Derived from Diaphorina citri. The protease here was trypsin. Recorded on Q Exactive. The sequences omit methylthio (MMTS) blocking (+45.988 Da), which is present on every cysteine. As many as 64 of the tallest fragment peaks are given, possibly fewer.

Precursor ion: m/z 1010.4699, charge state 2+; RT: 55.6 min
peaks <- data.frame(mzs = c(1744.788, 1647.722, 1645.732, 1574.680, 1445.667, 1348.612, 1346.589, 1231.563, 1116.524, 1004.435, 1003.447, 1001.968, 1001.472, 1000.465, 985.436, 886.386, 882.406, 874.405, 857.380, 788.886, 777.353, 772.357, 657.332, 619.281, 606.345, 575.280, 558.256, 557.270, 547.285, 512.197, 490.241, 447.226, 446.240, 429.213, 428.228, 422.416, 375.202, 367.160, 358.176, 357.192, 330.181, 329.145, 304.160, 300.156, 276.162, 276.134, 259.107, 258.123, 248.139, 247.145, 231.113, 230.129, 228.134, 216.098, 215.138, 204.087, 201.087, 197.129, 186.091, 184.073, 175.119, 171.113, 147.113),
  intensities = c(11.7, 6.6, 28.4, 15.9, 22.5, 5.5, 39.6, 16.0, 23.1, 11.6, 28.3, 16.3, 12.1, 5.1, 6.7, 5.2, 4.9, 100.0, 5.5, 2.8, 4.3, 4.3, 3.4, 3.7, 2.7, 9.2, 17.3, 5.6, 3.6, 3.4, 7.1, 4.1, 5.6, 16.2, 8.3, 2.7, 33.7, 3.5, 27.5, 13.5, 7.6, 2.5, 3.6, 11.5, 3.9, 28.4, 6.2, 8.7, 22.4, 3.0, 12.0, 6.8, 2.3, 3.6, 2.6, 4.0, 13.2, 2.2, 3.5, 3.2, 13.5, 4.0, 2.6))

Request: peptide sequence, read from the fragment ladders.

Precursor neutral mass is 2018.925 Da (m/z 1010.4699, charge state 2+).

y series (read from the C-terminus; start 19.018, water plus a proton):
y1 175.119: +156.101 = R
y2 304.160: +129.041 = E
y3 490.241: +186.081 = W
y4 619.281: +129.040 = E
y6 777.353: +158.072 = a gap, perhaps A + S, or G + T
y7 874.405: +97.052 = P
y8 1003.447: +129.042 = E
y9 1116.524: +113.077 = L/I
y10 1231.563: +115.039 = D
y11 1346.589: +115.026 = D
y12 1445.667: +99.078 = V
y14 1645.732: +200.065 = a gap, perhaps A + E
y15 1744.788: +99.056 = V
End of the y ladder to MH+: 275.14 = a gap, perhaps F + K, or F + Q, or K + M(+15.99)

b series read N-terminus first; origin at a proton (1.007):
b2 276.134: +275.127 = a gap, perhaps F + Q, or K + M(+15.99)
b3 375.202: +99.068 = V
b4 446.240: +71.038 = A
b5 575.280: +129.040 = E

Putting the steps together: [275.127]VAEVDDLEP[158.072]EWER. This is not a full sequence. Leu and Ile weigh the same, so both are written L.

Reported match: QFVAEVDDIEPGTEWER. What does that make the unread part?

275.127 = QF (calculated 275.127)
158.072 = GT (calculated 158.069)
Calculated mass 2018.922 Da; observed 2018.925 Da.

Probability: 99%
Assignments:
874.405,y7+
1346.589,y11+
375.202,b3+
276.134,b2+
1645.732,y14+
1003.447,y8+
358.176,b3-NH3+
1116.524,y9+
1445.667,y12+
248.139,a2+
558.256,b5-NH3+
1001.968,p-NH3++
429.213,b4-NH3+
1231.563,y10+
1574.680,y13+
357.192,b3-H2O+
175.119,y1+
201.087,internal-AE
1001.472,p-H2O++
1744.788,y15+
300.156,internal-VAE
575.280,b5+
258.123,b2-H2O+
428.228,b4-H2O+
490.241,y3+
985.436,y8-H2O+
259.107,b2-NH3+
446.240,b4+
557.270,b5-H2O+
857.380,y7-NH3+
886.386,b8-H2O+
1000.465,b9-NH3+
772.357,b7-NH3+
777.353,y6+
447.226,internal-FVAE
171.113,internal-VA
619.281,y4+
547.285,a5+
304.160,y2+
657.332,b6-NH3+
247.145,internal-FV